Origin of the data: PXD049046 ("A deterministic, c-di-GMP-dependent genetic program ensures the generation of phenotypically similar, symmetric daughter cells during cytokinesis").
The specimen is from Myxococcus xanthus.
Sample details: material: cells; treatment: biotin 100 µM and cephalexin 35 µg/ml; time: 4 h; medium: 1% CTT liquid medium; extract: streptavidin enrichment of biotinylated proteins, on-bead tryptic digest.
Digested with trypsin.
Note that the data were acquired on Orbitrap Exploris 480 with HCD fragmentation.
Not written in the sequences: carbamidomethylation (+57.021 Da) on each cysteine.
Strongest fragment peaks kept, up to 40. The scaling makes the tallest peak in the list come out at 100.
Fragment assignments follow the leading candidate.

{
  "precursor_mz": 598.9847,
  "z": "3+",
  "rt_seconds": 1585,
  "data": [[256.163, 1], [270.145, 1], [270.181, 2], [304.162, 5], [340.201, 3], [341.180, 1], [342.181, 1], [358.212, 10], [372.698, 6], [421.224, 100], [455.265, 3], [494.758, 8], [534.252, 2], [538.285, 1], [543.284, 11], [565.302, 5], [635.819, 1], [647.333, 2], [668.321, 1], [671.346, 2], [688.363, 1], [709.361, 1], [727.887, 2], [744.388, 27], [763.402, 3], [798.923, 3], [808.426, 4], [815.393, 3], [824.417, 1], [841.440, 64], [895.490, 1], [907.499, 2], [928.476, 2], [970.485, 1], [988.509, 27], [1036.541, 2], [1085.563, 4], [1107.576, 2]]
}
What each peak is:
m/z 709.36: y5+
m/z 808.43: y6+ +V
m/z 907.50: y7+ +V
m/z 1036.54: y8+ +E
m/z 1107.58: y9+ +A
m/z 635.82: y10++ +Y
m/z 671.35: y11++ +A
m/z 727.89: y12++ +L
m/z 763.40: y13++ +A
m/z 798.92: y14++ +A
m/z 565.30: y15+++ +P
m/z 270.15: b3+ +TPA
m/z 341.18: b4+ +A
m/z 688.36: b7+ +LAY
Proposed peptide: TPAALAYAEVVDRYQK (0.90)
Modifications: none | Elemental formula: C81H127N21O25 | Calculated monoisotopic mass: 1793.9312 Da | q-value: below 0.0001 | Measured neutral mass: 1793.932 Da | Stretches of unproven order: D12-K16
Apparently also in the isolation window: LPFPPLTEER/2 at m/z 599.83, with y2+ 304.16, b3+ 358.21, b4+ 455.27, y4+ 534.25, y5+ 647.33, y6+ 744.39, y7+ 841.44, b8+ 895.49, y8+ 988.51, y9+ 1085.56